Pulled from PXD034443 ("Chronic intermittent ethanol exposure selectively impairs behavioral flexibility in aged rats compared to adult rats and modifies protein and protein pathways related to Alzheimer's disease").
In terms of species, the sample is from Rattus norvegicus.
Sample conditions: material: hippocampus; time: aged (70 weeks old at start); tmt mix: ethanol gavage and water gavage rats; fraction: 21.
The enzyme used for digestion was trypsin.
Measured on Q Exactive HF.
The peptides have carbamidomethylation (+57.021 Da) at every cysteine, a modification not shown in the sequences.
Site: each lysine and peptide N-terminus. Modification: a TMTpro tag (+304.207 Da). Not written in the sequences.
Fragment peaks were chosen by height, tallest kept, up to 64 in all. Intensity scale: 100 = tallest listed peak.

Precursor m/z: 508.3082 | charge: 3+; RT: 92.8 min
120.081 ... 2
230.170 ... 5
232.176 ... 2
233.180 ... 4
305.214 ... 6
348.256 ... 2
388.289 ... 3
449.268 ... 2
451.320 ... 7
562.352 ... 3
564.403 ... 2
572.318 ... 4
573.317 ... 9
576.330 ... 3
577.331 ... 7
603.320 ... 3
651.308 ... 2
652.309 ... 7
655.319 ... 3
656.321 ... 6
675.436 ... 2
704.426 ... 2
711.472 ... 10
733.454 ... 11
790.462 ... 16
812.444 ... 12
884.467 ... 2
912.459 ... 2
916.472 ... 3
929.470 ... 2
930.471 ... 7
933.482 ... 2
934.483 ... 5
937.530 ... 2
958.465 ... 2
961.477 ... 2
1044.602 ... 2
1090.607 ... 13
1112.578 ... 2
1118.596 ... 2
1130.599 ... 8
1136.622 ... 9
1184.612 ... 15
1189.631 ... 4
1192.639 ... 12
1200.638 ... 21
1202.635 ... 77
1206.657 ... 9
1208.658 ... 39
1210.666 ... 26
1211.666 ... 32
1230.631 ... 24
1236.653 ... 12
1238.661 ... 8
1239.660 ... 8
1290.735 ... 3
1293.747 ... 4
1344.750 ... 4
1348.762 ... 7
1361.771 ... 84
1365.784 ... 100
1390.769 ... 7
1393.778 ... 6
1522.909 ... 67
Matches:
1. GSLLDFLK + a sodium ion in place of a proton (+21.982 Da) (site open) (40%)
2. another sequence or form (60%)
Neutral mass: 1521.903 Da
Assignments:
- F immonium, 120.081
- tag ion, 305.214
- b2+, 449.268
- y1+, 451.320
- b3+, 562.352
- y2+, 564.403
- b4+, 675.436
- y3+, 711.472
- b5+, 812.444
- precursor+, 1522.909